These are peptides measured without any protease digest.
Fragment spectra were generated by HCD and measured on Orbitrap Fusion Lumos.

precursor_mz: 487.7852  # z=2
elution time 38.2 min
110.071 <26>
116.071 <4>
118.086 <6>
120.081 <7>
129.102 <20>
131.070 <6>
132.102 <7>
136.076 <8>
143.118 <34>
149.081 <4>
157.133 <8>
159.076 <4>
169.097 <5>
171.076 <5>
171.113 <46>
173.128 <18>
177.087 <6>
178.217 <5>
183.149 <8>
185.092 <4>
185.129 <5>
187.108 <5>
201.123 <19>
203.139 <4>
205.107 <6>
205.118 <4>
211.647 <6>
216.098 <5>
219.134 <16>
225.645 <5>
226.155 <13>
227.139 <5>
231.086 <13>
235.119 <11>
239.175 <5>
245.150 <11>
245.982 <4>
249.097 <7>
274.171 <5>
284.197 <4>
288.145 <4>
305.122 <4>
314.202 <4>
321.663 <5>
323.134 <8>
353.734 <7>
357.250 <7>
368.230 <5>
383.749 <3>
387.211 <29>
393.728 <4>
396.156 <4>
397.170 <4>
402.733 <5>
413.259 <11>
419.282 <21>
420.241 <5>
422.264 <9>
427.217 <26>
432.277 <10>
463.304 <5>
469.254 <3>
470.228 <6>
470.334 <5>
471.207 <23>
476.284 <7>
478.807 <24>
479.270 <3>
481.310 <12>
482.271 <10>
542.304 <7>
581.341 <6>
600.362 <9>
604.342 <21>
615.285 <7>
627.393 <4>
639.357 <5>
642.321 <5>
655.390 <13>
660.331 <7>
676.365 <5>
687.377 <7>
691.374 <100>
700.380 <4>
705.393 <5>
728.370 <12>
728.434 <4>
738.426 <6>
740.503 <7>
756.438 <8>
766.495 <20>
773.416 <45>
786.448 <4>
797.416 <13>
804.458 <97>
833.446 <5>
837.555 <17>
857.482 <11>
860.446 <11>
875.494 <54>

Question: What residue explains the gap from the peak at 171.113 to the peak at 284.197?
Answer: The step is 113.084; leucine or isoleucine (L/I) has residue mass 113.084 and matches it.

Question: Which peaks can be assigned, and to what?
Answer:
- y6, 691.37
- y7, 804.46
- y8, 875.49
- b2, 171.11
- a2, 143.12
- y5, 604.34
- y2-H2O, 201.12
- y2, 219.13
- b6, 655.39
- b8, 857.48
- internal-AL-CO, 157.13
- b7, 756.44
- y4, 476.28
- y1, 118.09
- b7-H2O, 738.43
- y7(2+), 402.73
- internal-AL, 185.13
- internal-SQ, 216.10
- b8-H2O(2+), 420.24
- b3, 284.20
- y7-H2O(2+), 393.73
- a6, 627.39
- y7-H2O, 786.45
- prec-NH3(2+), 479.27

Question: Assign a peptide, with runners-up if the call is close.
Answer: VALSQRTTV (near certain, 99%)

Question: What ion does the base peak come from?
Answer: The m/z 691.374 peak is y6, meaning the last 6 residues (SQRTTV), charge 1+.

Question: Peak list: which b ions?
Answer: b2, b3, b6, b7 and b8.

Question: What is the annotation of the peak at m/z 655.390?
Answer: mz=655.390; ion=b6; description=the first 6 residues (VALSQR), charge 1+

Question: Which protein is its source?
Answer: Hypoxia-inducible factor 1-alpha (HIF1A, Q16665), residues 693 to 701.